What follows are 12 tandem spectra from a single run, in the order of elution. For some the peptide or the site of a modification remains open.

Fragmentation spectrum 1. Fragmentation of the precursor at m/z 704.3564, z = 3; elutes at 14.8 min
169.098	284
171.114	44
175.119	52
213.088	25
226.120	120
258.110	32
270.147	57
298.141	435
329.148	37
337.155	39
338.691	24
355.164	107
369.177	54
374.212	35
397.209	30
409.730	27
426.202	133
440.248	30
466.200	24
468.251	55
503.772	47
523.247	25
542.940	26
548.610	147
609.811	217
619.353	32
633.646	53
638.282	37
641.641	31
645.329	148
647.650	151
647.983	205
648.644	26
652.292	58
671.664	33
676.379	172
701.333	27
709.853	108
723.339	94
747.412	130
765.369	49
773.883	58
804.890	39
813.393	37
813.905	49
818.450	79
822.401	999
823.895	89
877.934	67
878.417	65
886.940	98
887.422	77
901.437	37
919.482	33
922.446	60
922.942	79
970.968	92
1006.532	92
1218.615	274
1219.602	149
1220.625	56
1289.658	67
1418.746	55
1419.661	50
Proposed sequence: VAPAEPQEAPDSTAAGGSASK[+14.0157]R (85%)
Molecular formula: C87H143N27O34; From protein: Triokinase/FMN cyclase (TKFC, Q3LXA3); Taxon: Homo sapiens; Measured neutral mass: 2110.047 Da
Peak annotations:
169.098	284 internal AP
171.114	44 b2
175.119	52 y1
213.088	25 internal PD
226.120	120 internal PQ
258.110	32 internal QE
270.147	57 ?
298.141	435 internal PAE
329.148	37 internal QEA
337.155	39 internal EPQ-H2O
338.691	24 y7++
355.164	107 internal EPQ
369.177	54 internal APAE
374.212	35 y8++
397.209	30 ?
409.730	27 y9++
426.202	133 internal AEPQ
440.248	30 ?
466.200	24 ?
468.251	55 b5
503.772	47 y11++
523.247	25 ?
542.940	26 ?
548.610	147 ?
609.811	217 y13++
619.353	32 y6
633.646	53 ?
638.282	37 internal PQEAPD
641.641	31 ?
645.329	148 y14++
647.650	151 y20+++
647.983	205 y20+++ iso1
648.644	26 ?
652.292	58 internal PAEPQE
671.664	33 ?
676.379	172 y7
701.333	27 y15-NH3++
709.853	108 y15++
723.339	94 ?
747.412	130 y8
765.369	49 y16-NH3++
773.883	58 y16++
804.890	39 ?
813.393	37 y17-H2O++
813.905	49 y17-NH3++
818.450	79 y9
822.401	999 b8
823.895	89 ?
877.934	67 y18-H2O++
878.417	65 y18-NH3++
886.940	98 y18++
887.422	77 ?
901.437	37 ?
919.482	33 ?
922.446	60 y19++
922.942	79 y19++ iso1
970.968	92 y20++
1006.532	92 y11
1218.615	274 y13
1219.602	149 ?
1220.625	56 ?
1289.658	67 y14
1418.746	55 ?
1419.661	50 ?

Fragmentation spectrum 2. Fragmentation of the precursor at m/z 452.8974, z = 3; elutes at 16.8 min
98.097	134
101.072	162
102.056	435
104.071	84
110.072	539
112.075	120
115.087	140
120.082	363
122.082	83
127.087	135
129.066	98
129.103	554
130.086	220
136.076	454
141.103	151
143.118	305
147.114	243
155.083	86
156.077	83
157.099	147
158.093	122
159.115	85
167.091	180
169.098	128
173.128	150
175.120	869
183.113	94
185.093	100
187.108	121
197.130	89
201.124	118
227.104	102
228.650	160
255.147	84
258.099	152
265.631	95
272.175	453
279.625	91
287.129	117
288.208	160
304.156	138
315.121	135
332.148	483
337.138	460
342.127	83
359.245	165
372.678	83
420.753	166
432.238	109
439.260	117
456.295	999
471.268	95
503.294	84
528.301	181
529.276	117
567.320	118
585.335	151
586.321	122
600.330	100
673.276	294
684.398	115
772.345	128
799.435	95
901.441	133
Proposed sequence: HH[+57.0215]PEDVEPALR (40%); or H[+57.0215]HPEDVEPALR (25%); or [+57.0215]-HHPEDVEPALR (10%)
Same sequence; the site is what is uncertain.
Measured neutral mass: 1355.670 Da
Peak annotations, taking the likeliest candidate:
98.097	134 ?
101.072	162 ?
102.056	435 E immonium
104.071	84 ?
110.072	539 H immonium
112.075	120 ?
115.087	140 ?
120.082	363 ?
122.082	83 ?
127.087	135 ?
129.066	98 ?
129.103	554 ?
130.086	220 ?
136.076	454 ?
141.103	151 internal PA-CO
143.118	305 ?
147.114	243 ?
155.083	86 ?
156.077	83 ?
157.099	147 ?
158.093	122 y1-NH3
159.115	85 ?
167.091	180 ?
169.098	128 internal PA
173.128	150 ?
175.120	869 y1
183.113	94 ?
185.093	100 ?
187.108	121 ?
197.130	89 ?
201.124	118 ?
227.104	102 internal PE
228.650	160 y4++
255.147	84 ?
258.099	152 ?
265.631	95 ?
272.175	453 ?
279.625	91 b4++
287.129	117 ?
288.208	160 y2
304.156	138 a2
315.121	135 ?
332.148	483 b2
337.138	460 b5++
342.127	83 ?
359.245	165 y3
372.678	83 ?
420.753	166 ?
432.238	109 ?
439.260	117 y4-NH3
456.295	999 y4
471.268	95 ?
503.294	84 ?
528.301	181 ?
529.276	117 ?
567.320	118 y5-H2O
585.335	151 y5
586.321	122 ?
600.330	100 ?
673.276	294 b5
684.398	115 y6
772.345	128 b6
799.435	95 y7
901.441	133 ?

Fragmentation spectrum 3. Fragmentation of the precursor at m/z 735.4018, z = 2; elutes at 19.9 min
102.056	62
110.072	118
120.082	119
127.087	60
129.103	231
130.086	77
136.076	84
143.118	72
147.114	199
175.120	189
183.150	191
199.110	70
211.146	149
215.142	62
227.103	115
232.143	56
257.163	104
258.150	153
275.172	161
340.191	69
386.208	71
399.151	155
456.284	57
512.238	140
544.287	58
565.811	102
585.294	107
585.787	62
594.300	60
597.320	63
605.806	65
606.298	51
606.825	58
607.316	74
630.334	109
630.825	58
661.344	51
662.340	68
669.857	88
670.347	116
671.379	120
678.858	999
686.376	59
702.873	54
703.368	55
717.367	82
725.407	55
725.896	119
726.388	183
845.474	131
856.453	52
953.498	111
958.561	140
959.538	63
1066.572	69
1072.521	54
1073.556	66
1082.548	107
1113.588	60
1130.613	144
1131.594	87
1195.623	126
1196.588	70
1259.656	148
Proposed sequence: LPEGDLGK[+14.0157]EIEQK (65%); or LPEGDLGKE[+14.0157]IEQK (25%)
Same sequence; the site is what is uncertain.
Measured neutral mass: 1468.789 Da
Peak annotations, taking the likeliest candidate:
102.056	62 E immonium
110.072	118 ?
120.082	119 ?
127.087	60 ?
129.103	231 y1-H2O
130.086	77 y1-NH3
136.076	84 ?
143.118	72 ?
147.114	199 y1
175.120	189 ?
183.150	191 a2
199.110	70 internal PE-CO
211.146	149 b2
215.142	62 ?
227.103	115 internal PE
232.143	56 ?
257.163	104 y2-H2O
258.150	153 y2-NH3
275.172	161 y2
340.191	69 b3
386.208	71 y3-H2O
399.151	155 internal PEGD
456.284	57 ?
512.238	140 b5
544.287	58 ?
565.811	102 y10++
585.294	107 ?
585.787	62 ?
594.300	60 ?
597.320	63 ?
605.806	65 ?
606.298	51 ?
606.825	58 ?
607.316	74 b6-H2O
630.334	109 y11++
630.825	58 ?
661.344	51 ?
662.340	68 b12++
669.857	88 y12-H2O++
670.347	116 y12-NH3++
671.379	120 ?
678.858	999 y12++
686.376	59 ?
702.873	54 ?
703.368	55 ?
717.367	82 ?
725.407	55 ?
725.896	119 ?
726.388	183 prec-H2O++
845.474	131 y7
856.453	52 ?
953.498	111 b9
958.561	140 y8
959.538	63 ?
1066.572	69 b10
1072.521	54 ?
1073.556	66 ?
1082.548	107 ?
1113.588	60 y10-NH3
1130.613	144 y10
1131.594	87 ?
1195.623	126 b11
1196.588	70 ?
1259.656	148 y11

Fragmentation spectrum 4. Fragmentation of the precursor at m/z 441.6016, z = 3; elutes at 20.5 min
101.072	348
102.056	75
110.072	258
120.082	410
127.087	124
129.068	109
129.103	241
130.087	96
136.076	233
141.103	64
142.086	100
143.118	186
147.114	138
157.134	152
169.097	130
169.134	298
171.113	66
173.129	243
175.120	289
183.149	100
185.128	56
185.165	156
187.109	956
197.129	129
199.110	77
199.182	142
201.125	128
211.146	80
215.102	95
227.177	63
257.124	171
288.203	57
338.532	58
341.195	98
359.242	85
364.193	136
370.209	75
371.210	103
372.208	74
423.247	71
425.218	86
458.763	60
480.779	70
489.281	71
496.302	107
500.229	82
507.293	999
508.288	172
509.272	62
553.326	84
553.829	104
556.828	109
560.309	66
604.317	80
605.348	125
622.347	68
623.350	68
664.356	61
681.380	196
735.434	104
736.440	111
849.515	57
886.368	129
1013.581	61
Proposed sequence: LPVPAVK[+14.0157]DTVNR (85%)
Molecular formula: C59H103N17O17; From protein: Carnitine O-palmitoyltransferase 1, liver isoform (CPT1A, P50416); Taxon: Homo sapiens; Measured neutral mass: 1321.783 Da
Peak annotations:
101.072	348 ?
102.056	75 ?
110.072	258 ?
120.082	410 ?
127.087	124 ?
129.068	109 ?
129.103	241 ?
130.087	96 ?
136.076	233 ?
141.103	64 ?
142.086	100 ?
143.118	186 ?
147.114	138 ?
157.134	152 ?
169.097	130 ?
169.134	298 ?
171.113	66 ?
173.129	243 ?
175.120	289 y1
183.149	100 a2
185.128	56 ?
185.165	156 ?
187.109	956 ?
197.129	129 ?
199.110	77 ?
199.182	142 ?
201.125	128 ?
211.146	80 b2
215.102	95 ?
227.177	63 ?
257.124	171 ?
288.203	57 ?
338.532	58 y9+++
341.195	98 ?
359.242	85 ?
364.193	136 ?
370.209	75 ?
371.210	103 y3-NH3
372.208	74 ?
423.247	71 y7++
425.218	86 ?
458.763	60 y8++
480.779	70 ?
489.281	71 y4
496.302	107 ?
500.229	82 ?
507.293	999 y9++
508.288	172 ?
509.272	62 ?
553.326	84 ?
553.829	104 ?
556.828	109 y10++
560.309	66 ?
604.317	80 ?
605.348	125 y11++
622.347	68 ?
623.350	68 ?
664.356	61 ?
681.380	196 ?
735.434	104 ?
736.440	111 ?
849.515	57 ?
886.368	129 ?
1013.581	61 y9

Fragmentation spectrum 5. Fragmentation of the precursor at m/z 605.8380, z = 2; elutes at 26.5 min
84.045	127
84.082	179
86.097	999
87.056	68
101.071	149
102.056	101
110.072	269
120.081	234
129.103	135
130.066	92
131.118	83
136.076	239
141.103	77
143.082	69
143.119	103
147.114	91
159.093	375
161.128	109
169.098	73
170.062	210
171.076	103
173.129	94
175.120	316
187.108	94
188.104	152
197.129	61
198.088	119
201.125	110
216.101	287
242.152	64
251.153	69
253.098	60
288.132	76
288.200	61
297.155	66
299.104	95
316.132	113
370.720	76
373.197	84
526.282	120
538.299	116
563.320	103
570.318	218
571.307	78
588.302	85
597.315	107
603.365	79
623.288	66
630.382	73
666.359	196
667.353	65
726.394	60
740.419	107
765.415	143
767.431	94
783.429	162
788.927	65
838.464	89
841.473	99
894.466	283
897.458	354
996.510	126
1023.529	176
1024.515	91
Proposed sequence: unknown
Measured neutral mass: 1209.661 Da

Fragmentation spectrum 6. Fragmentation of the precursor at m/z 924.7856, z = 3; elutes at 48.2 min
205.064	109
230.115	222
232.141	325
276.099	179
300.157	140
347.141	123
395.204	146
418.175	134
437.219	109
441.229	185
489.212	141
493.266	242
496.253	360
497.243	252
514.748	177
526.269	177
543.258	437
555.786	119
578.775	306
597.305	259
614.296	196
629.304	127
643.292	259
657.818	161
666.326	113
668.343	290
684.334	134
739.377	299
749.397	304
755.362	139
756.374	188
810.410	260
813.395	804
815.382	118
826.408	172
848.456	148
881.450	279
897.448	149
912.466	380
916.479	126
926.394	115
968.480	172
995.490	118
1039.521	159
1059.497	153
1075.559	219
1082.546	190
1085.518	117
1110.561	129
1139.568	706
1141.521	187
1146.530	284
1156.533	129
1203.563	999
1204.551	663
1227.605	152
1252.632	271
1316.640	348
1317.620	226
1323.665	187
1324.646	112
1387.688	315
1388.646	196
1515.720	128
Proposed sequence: SAAPGGGSVAAAAAAM[+15.9949]GAALGSMVGLM[+31.9898]TYGR (40%); or SAAPGGGSVAAAAAAM[+15.9949]GAALGSM[+31.9898]VGLMTYGR (30%); or SAAPGGGSVAAAAAAMGAALGSM[+31.9898]VGLM[+15.9949]TYGR (15%)
Same sequence; the site is what is uncertain.
From protein: Formimidoyltransferase-cyclodeaminase (FTCD, O95954); Taxon: Homo sapiens; Measured neutral mass: 2771.335 Da
Peak annotations, taking the likeliest candidate:
205.064	109 ?
230.115	222 b3
232.141	325 y2
276.099	179 ?
300.157	140 ?
347.141	123 internal AAM[+15.9949]G
395.204	146 y3
418.175	134 ?
437.219	109 ?
441.229	185 ?
489.212	141 ?
493.266	242 ?
496.253	360 y4
497.243	252 ?
514.748	177 ?
526.269	177 ?
543.258	437 ?
555.786	119 ?
578.775	306 ?
597.305	259 ?
614.296	196 ?
629.304	127 ?
643.292	259 ?
657.818	161 ?
666.326	113 b9-H2O
668.343	290 ?
684.334	134 b9
739.377	299 ?
749.397	304 ?
755.362	139 b10
756.374	188 ?
810.410	260 ?
813.395	804 ?
815.382	118 ?
826.408	172 b11
848.456	148 ?
881.450	279 ?
897.448	149 b12
912.466	380 ?
916.479	126 ?
926.394	115 ?
968.480	172 b13
995.490	118 ?
1039.521	159 b14
1059.497	153 y9
1075.559	219 ?
1082.546	190 ?
1085.518	117 y23-H2O++
1110.561	129 b15
1139.568	706 ?
1141.521	187 ?
1146.530	284 y10
1156.533	129 ?
1203.563	999 y11
1204.551	663 ?
1227.605	152 ?
1252.632	271 ?
1316.640	348 y12
1317.620	226 ?
1323.665	187 ?
1324.646	112 ?
1387.688	315 y13
1388.646	196 ?
1515.720	128 y15

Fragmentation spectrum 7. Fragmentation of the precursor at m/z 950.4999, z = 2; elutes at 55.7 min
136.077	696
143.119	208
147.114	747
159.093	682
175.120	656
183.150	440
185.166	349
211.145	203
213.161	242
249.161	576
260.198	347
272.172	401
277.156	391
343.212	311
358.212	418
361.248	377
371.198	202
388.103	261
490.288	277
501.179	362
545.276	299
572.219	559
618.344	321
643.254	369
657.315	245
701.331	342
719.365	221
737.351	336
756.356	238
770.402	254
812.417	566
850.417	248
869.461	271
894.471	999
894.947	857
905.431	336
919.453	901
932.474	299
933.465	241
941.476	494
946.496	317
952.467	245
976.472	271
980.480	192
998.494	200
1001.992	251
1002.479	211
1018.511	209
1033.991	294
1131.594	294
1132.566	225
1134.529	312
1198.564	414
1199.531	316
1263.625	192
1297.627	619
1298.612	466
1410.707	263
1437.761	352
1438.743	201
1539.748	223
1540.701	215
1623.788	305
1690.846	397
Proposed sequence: IYWSDFK[+14.0157]EDVIETIK (50%); or IYWSDFKE[+14.0157]DVIETIK (20%); or IYWSDFKED[+14.0157]VIETIK (15%)
Same sequence; the site is what is uncertain.
From protein: Low-density lipoprotein receptor-related protein 2 (LRP2, P98164); Taxon: Homo sapiens; Measured neutral mass: 1898.985 Da
Peak annotations, taking the likeliest candidate:
136.077	696 Y immonium
143.119	208 ?
147.114	747 y1
159.093	682 W immonium
175.120	656 ?
183.150	440 ?
185.166	349 ?
211.145	203 ?
213.161	242 ?
249.161	576 a2
260.198	347 y2
272.172	401 ?
277.156	391 b2
343.212	311 ?
358.212	418 ?
361.248	377 y3
371.198	202 ?
388.103	261 ?
490.288	277 y4
501.179	362 ?
545.276	299 ?
572.219	559 ?
618.344	321 y10++
643.254	369 ?
657.315	245 ?
701.331	342 ?
719.365	221 y12++
737.351	336 ?
756.356	238 ?
770.402	254 ?
812.417	566 y13++
850.417	248 ?
869.461	271 ?
894.471	999 ?
894.947	857 ?
905.431	336 ?
919.453	901 ?
932.474	299 ?
933.465	241 ?
941.476	494 prec-H2O++
946.496	317 y8
952.467	245 ?
976.472	271 ?
980.480	192 ?
998.494	200 ?
1001.992	251 ?
1002.479	211 ?
1018.511	209 ?
1033.991	294 ?
1131.594	294 ?
1132.566	225 ?
1134.529	312 ?
1198.564	414 b9
1199.531	316 ?
1263.625	192 ?
1297.627	619 b10
1298.612	466 ?
1410.707	263 b11
1437.761	352 y12
1438.743	201 ?
1539.748	223 b12
1540.701	215 ?
1623.788	305 b13-NH3
1690.846	397 ?

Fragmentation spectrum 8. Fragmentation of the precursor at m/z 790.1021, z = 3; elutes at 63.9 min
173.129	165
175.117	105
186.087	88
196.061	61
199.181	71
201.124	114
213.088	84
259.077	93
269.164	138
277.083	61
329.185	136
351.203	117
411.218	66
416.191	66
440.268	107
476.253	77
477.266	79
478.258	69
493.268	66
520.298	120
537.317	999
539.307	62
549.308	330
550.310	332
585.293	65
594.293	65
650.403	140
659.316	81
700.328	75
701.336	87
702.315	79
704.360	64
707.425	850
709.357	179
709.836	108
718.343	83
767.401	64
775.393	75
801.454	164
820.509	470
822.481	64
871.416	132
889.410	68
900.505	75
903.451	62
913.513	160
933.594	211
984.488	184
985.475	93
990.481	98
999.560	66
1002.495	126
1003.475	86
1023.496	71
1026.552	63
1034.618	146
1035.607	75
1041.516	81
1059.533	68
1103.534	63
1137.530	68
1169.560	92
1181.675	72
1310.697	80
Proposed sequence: none found
Measured neutral mass: 2367.284 Da

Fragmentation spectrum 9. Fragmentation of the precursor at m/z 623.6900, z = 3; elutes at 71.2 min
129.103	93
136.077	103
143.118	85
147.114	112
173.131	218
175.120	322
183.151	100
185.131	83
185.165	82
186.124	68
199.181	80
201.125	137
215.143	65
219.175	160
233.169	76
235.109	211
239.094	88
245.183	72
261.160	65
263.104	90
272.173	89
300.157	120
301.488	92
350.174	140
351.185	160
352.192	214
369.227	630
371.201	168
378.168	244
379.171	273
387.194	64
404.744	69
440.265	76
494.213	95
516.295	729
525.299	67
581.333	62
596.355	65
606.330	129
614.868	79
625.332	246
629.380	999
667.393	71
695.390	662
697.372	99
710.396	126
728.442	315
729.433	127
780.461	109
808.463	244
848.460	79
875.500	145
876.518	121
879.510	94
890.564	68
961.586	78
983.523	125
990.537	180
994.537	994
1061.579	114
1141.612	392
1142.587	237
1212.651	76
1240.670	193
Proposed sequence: [+27.9949]-SVRPGVAIADFVIFPPR (35%)
Measured neutral mass: 1868.048 Da
Peak annotations:
129.103	93 ?
136.077	103 ?
143.118	85 ?
147.114	112 ?
173.131	218 ?
175.120	322 y1
183.151	100 ?
185.131	83 internal AI
185.165	82 ?
186.124	68 ?
199.181	80 ?
201.125	137 ?
215.143	65 ?
219.175	160 ?
233.169	76 ?
235.109	211 internal DF-CO
239.094	88 ?
245.183	72 ?
261.160	65 internal IF
263.104	90 internal DF
272.173	89 y2
300.157	120 internal IAD
301.488	92 ?
350.174	140 ?
351.185	160 ?
352.192	214 y3-NH3
369.227	630 y3
371.201	168 b3
378.168	244 ?
379.171	273 ?
387.194	64 ?
404.744	69 b8++
440.265	76 ?
494.213	95 ?
516.295	729 y4
525.299	67 ?
581.333	62 ?
596.355	65 ?
606.330	129 b6-H2O
614.868	79 ?
625.332	246 ?
629.380	999 y5
667.393	71 a7
695.390	662 b7
697.372	99 ?
710.396	126 ?
728.442	315 y6
729.433	127 ?
780.461	109 ?
808.463	244 b8
848.460	79 ?
875.500	145 y7
876.518	121 ?
879.510	94 b9
890.564	68 ?
961.586	78 ?
983.523	125 ?
990.537	180 y8
994.537	994 b10
1061.579	114 y9
1141.612	392 b11
1142.587	237 ?
1212.651	76 ?
1240.670	193 b12

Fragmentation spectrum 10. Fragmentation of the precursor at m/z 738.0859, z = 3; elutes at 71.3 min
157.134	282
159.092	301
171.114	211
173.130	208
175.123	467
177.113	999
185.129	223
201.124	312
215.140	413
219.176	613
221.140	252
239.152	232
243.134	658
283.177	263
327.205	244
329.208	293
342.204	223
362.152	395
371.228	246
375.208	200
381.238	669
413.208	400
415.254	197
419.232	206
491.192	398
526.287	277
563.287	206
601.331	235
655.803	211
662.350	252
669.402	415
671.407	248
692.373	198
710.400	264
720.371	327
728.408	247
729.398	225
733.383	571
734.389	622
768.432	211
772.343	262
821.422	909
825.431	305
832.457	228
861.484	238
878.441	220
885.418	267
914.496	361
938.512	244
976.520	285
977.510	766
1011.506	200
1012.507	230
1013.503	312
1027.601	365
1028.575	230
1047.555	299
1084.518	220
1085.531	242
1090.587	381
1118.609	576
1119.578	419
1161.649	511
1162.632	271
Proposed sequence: LEVAPISDIIAIK[+27.9949]SPDTFVR (90%)
Molecular formula: C101H166N24O31; From protein: Electron transfer flavoprotein subunit alpha, mitochondrial (ETFA, P13804); Taxon: Homo sapiens; Measured neutral mass: 2211.236 Da
Peak annotations:
157.134	282 ?
159.092	301 ?
171.114	211 ?
173.130	208 ?
175.123	467 ?
177.113	999 ?
185.129	223 ?
201.124	312 ?
215.140	413 a2
219.176	613 ?
221.140	252 ?
239.152	232 ?
243.134	658 b2
283.177	263 ?
327.205	244 ?
329.208	293 ?
342.204	223 b3
362.152	395 ?
371.228	246 ?
375.208	200 ?
381.238	669 ?
413.208	400 ?
415.254	197 ?
419.232	206 ?
491.192	398 ?
526.287	277 internal PISDI
563.287	206 ?
601.331	235 ?
655.803	211 ?
662.350	252 ?
669.402	415 ?
671.407	248 ?
692.373	198 ?
710.400	264 b7
720.371	327 ?
728.408	247 ?
729.398	225 ?
733.383	571 ?
734.389	622 y6
768.432	211 ?
772.343	262 ?
821.422	909 y7
825.431	305 b8
832.457	228 ?
861.484	238 ?
878.441	220 ?
885.418	267 ?
914.496	361 ?
938.512	244 b9
976.520	285 ?
977.510	766 y8
1011.506	200 ?
1012.507	230 ?
1013.503	312 ?
1027.601	365 ?
1028.575	230 ?
1047.555	299 ?
1084.518	220 ?
1085.531	242 ?
1090.587	381 y9
1118.609	576 ?
1119.578	419 ?
1161.649	511 y10
1162.632	271 ?

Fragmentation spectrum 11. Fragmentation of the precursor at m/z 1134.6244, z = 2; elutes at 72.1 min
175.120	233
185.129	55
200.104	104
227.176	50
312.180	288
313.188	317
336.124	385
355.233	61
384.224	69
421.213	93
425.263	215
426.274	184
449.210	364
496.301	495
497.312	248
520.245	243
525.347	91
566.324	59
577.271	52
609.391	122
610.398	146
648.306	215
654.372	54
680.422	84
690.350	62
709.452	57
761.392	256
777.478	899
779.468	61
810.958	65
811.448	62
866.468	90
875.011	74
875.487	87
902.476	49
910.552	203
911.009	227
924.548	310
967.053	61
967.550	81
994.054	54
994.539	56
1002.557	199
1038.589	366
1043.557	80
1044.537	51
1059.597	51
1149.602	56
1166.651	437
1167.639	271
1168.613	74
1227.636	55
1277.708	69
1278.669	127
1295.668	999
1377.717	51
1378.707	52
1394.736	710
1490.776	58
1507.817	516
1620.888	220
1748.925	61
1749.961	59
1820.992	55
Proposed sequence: C[+47.9847]IALAQLLVEQNFPAIAIHR (85%)
Molecular formula: C101H166N28O29S; From protein: Spliceosome RNA helicase DDX39B (DDX39B, Q13838); Taxon: Homo sapiens; Measured neutral mass: 2267.234 Da
Peak annotations:
175.120	233 y1
185.129	55 internal IA
200.104	104 internal AQ
227.176	50 internal LL
312.180	288 y2
313.188	317 internal LAQ
336.124	385 b3
355.233	61 internal QLL
384.224	69 internal ALAQ
421.213	93 a4
425.263	215 y3
426.274	184 internal LAQL
449.210	364 b4
496.301	495 y4
497.312	248 ?
520.245	243 b5
525.347	91 ?
566.324	59 ?
577.271	52 ?
609.391	122 y5
610.398	146 ?
648.306	215 b6
654.372	54 ?
680.422	84 y6
690.350	62 ?
709.452	57 ?
761.392	256 b7
777.478	899 y7
779.468	61 ?
810.958	65 y14++
811.448	62 ?
866.468	90 ?
875.011	74 y15++
875.487	87 ?
902.476	49 ?
910.552	203 ?
911.009	227 ?
924.548	310 y8
967.053	61 y17++
967.550	81 y17++ iso1
994.054	54 y18-NH3++
994.539	56 ?
1002.557	199 ?
1038.589	366 y9
1043.557	80 ?
1044.537	51 ?
1059.597	51 ?
1149.602	56 ?
1166.651	437 y10
1167.639	271 ?
1168.613	74 ?
1227.636	55 ?
1277.708	69 ?
1278.669	127 y11-NH3
1295.668	999 ?
1377.717	51 y12-NH3
1378.707	52 ?
1394.736	710 ?
1490.776	58 ?
1507.817	516 ?
1620.888	220 ?
1748.925	61 ?
1749.961	59 ?
1820.992	55 ?

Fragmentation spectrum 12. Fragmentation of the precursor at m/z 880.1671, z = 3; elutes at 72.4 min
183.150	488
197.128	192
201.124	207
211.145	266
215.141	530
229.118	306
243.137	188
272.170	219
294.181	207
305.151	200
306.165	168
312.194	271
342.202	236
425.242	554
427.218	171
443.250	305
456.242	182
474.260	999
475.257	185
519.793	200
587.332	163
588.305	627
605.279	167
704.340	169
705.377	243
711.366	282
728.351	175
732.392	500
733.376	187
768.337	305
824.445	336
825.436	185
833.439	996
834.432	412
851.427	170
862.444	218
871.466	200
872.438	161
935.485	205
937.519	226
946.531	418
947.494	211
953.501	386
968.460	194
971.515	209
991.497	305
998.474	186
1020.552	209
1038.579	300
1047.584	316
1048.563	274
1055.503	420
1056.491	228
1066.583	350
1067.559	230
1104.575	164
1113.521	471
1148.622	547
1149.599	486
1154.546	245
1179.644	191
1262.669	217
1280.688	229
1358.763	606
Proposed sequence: ELPSLEQK[+27.9949]LLTPITTLTSEQIQK (90%)
Molecular formula: C117H200N28O40; From protein: Collagen alpha-3(VI) chain (COL6A3, P12111); Taxon: Homo sapiens; Measured neutral mass: 2637.479 Da
Peak annotations:
183.150	488 ?
197.128	192 ?
201.124	207 ?
211.145	266 ?
215.141	530 a2
229.118	306 ?
243.137	188 b2
272.170	219 ?
294.181	207 ?
305.151	200 ?
306.165	168 ?
312.194	271 a3
342.202	236 ?
425.242	554 ?
427.218	171 b4
443.250	305 ?
456.242	182 ?
474.260	999 ?
475.257	185 ?
519.793	200 ?
587.332	163 ?
588.305	627 ?
605.279	167 ?
704.340	169 ?
705.377	243 ?
711.366	282 internal PSLEQK[+27.9949]
728.351	175 ?
732.392	500 y6
733.376	187 ?
768.337	305 ?
824.445	336 ?
825.436	185 ?
833.439	996 y7
834.432	412 ?
851.427	170 ?
862.444	218 ?
871.466	200 ?
872.438	161 ?
935.485	205 b8-H2O
937.519	226 ?
946.531	418 y8
947.494	211 ?
953.501	386 b8
968.460	194 ?
971.515	209 ?
991.497	305 ?
998.474	186 ?
1020.552	209 ?
1038.579	300 ?
1047.584	316 y9
1048.563	274 b9-H2O
1055.503	420 ?
1056.491	228 ?
1066.583	350 b9
1067.559	230 ?
1104.575	164 ?
1113.521	471 ?
1148.622	547 y10
1149.599	486 ?
1154.546	245 ?
1179.644	191 b10
1262.669	217 ?
1280.688	229 b11
1358.763	606 y12

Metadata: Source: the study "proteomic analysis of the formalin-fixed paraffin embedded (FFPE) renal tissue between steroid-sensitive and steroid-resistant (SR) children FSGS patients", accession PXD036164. Organism: Homo sapiens. Recorded for this sample: material: kidney biopsy, formalin-fixed paraffin-embedded; clinical group: focal segmental glomerulosclerosis (children). Digestion: trypsin. Spectra were acquired by HCD fragmentation; the instrument was Q Exactive HF.